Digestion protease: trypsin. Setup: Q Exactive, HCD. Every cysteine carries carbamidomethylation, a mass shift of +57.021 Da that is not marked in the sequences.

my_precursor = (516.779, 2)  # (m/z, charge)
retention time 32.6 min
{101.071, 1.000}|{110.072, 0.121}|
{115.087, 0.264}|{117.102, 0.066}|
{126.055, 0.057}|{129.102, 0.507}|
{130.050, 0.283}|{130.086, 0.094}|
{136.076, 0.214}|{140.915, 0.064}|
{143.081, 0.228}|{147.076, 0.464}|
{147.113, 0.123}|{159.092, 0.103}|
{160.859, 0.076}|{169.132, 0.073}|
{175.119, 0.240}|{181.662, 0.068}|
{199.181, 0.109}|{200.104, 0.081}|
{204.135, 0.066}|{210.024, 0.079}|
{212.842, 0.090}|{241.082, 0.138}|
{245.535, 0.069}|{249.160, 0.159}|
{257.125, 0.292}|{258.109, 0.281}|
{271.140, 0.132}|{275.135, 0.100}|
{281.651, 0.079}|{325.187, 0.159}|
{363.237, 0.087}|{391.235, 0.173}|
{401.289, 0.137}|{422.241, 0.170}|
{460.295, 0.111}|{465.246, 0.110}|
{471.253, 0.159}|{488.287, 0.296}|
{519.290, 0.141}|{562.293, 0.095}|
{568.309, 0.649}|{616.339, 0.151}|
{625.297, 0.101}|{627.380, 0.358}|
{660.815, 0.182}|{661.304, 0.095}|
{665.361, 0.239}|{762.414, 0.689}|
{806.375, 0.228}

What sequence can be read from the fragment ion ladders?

The neutral mass is 1031.543 Da for the 2+ precursor at m/z 516.779.

The y series goes from the C-terminus, and its starting value is water plus a proton (19.018):
y1 147.076: +128.058 = Q
y2 275.135: +128.059 = Q
y4 471.253: +196.118 = a gap that fits P + V (order open)
y5 568.309: +97.056 = P
y6 665.361: +97.052 = P
y7 762.414: +97.053 = P
Step from the last y ion to MH+: 270.14 = a gap that fits N + R (order open)

We read the b series from the N-terminus, starting from a proton (1.007):
b2 143.081: +142.074 = maybe A + A
b3 271.140: +128.059 = Q
b5 465.246: +194.106 = maybe P + P
b6 562.293: +97.047 = P

Combined: {142.074}QPPP{196.118}QQ. These steps give only the mass of each gap.

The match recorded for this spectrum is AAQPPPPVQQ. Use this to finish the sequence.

AA weighs 142.074, for the gap of 142.074.
PV weighs 196.121, for the gap of 196.118.
The whole peptide comes to 1031.540 Da, against 1031.543 measured.

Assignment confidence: 99%
Fragment assignments:
immonium Q	101.07
y7	762.41
y5	568.31
y1	147.08
int. PPPPV	488.29
y2-H2O	257.13
y1-NH3	130.05
y2-NH3	258.11
a2	115.09
y6	665.36
b2	143.08
int. PPPV	391.24
int. PPVQ	422.24
int. PVQ	325.19
y4	471.25
int. PPPVQ	519.29
b3	271.14
b5	465.25
y2	275.14
b6	562.29